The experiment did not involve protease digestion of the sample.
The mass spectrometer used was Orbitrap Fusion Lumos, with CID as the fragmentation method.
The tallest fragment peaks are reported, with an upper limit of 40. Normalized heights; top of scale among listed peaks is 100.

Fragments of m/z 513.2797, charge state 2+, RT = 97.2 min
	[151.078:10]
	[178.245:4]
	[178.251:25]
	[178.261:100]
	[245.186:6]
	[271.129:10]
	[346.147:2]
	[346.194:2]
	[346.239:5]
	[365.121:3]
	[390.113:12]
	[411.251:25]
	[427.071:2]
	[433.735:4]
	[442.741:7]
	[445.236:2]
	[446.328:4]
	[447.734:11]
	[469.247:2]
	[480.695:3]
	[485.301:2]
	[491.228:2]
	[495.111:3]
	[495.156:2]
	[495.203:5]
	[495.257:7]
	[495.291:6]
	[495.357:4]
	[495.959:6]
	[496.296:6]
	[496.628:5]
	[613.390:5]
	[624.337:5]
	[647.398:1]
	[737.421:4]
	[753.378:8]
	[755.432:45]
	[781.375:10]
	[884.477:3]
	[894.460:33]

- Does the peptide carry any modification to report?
  Yes - acetylation on the N-terminus.

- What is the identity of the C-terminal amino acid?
  Leucine or isoleucine, symbol L/I.

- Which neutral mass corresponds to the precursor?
  The value is 1024.545 Da, the product of (m/z − 1.00728) and 2.

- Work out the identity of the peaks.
  * 245.186 = y2
* 755.432 = y7
* 884.477 = y8
* 271.129 = b2
* 781.375 = b7
* 894.460 = b8
* 737.421 = y7-H2O
* 753.378 = a7
* 624.337 = int PGQDLL

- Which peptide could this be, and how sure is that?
  (+42.01)-VEPGQDLLL
Probability: 99%
Lower-ranked matches: none found